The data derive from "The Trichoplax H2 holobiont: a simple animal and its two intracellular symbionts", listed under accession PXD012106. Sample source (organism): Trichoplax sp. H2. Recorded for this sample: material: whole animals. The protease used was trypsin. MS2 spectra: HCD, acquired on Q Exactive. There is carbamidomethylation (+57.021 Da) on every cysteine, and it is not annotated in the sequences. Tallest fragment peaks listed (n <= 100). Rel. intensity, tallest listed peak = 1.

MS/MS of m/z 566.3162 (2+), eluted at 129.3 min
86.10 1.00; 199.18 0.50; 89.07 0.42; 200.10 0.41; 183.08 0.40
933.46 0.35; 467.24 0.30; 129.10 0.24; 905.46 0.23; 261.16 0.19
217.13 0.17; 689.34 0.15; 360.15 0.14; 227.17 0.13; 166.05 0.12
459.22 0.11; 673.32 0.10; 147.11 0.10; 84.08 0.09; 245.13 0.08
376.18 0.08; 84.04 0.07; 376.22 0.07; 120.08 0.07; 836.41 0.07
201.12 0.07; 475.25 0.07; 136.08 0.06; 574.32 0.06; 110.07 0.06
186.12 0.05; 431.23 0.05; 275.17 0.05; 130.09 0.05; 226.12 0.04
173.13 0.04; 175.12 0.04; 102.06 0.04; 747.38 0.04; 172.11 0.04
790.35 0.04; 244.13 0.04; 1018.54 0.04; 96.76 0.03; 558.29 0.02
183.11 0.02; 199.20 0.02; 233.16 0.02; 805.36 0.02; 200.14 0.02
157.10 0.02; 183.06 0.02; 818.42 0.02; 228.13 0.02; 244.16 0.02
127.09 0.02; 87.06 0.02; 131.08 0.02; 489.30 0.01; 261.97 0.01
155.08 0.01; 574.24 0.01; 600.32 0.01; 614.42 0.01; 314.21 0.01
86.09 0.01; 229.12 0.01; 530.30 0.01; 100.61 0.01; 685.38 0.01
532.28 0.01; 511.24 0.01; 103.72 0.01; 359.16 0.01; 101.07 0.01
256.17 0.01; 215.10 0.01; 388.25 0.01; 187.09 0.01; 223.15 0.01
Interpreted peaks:
m/z 84.04: immonium E-H2O
m/z 84.08: immonium K-NH3
m/z 86.10: immonium L/I
m/z 102.06: immonium E
m/z 129.10: y1-H2O
m/z 130.09: y1-NH3
m/z 147.11: y1
m/z 186.12: y2-H2O
m/z 199.18: a2
m/z 227.17: b2
m/z 275.17: y3
m/z 314.21: b3
m/z 376.22: y4
m/z 489.30: y5
m/z 747.38: y7
m/z 818.42: y8
m/z 905.46: y9
m/z 1018.54: y10
Possible identities: {"ILSAEEITAGK": "firm, 99%"}
Chemical formula: C49H86N12O18
Theoretical neutral mass: 1130.6183 Da
Precursor mass error: -0.4 ppm
Intensity explained: 39%
From protein: poly(A)-specific ribonuclease (TRIADDRAFT_30062, B3S637)
Residues: 26-36
Observed mass: 1130.618 Da
Probable second peptide in the scan: AQPFDVVDNK (2+), giving b2 200.10, y2 261.16, y4 475.25, y5 574.32, y6 689.34, y7 836.41, y8 933.46